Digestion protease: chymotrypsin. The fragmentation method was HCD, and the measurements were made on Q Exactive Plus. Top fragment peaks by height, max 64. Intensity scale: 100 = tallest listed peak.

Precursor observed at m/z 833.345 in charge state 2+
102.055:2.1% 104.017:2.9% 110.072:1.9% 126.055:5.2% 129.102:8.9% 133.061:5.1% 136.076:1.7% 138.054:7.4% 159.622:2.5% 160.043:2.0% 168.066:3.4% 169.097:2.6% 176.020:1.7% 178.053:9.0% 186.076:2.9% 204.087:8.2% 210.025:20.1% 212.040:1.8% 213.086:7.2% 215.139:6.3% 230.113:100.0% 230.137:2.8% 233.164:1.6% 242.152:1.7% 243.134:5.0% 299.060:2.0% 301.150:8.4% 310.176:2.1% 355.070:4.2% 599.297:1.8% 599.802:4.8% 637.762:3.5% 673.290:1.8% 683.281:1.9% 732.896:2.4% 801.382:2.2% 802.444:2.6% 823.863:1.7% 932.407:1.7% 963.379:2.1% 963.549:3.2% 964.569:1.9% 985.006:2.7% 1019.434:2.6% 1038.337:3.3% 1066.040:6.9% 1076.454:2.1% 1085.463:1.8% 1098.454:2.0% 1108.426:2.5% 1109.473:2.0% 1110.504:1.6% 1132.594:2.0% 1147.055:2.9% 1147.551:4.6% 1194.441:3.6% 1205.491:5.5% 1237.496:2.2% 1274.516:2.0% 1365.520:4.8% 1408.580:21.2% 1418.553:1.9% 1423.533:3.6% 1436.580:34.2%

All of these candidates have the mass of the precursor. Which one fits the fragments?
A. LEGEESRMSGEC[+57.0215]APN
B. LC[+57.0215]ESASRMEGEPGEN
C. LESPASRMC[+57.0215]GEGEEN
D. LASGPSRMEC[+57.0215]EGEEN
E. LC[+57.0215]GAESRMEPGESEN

Choice A (LEGEESRMSGEC[+57.0215]APN). b and y ions that find a matching peak: 14 for A, 1 for B, 3 for C, 1 for D and 1 for E.

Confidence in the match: 99%
What each peak is:
y2	230.113
b13	1436.580
a13	1408.580
y3	301.150
y2-NH3	213.086
a2	215.139
b11	1205.491
y1	133.061
b2	243.134
b12	1365.520
y13	1423.533
b9	1019.434
internal AP	169.097
y11	1237.496
b7	801.382
b10	1076.454
imm. E	102.055
b13-H2O	1418.553
b12++	683.281
b8	932.407